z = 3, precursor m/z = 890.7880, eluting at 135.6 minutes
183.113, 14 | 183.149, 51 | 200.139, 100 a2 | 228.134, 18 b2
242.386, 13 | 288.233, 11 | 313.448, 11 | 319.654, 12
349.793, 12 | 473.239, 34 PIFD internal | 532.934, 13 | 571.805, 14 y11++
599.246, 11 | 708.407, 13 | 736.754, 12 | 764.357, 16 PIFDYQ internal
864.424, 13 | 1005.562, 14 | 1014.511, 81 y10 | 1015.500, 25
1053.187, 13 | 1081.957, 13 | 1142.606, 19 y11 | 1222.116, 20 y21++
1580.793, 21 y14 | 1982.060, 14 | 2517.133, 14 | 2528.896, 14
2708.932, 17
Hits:
* NIPIFDYQVYFQKPGAAEAELEK 0.60

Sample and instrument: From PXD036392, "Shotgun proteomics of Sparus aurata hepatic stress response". Species of origin: Sparus aurata. Recorded for this sample: material: liver; trial: overcrowding; time: 54 days. Digestion of the proteins employed trypsin. Mass spectrometer used: Q Exactive.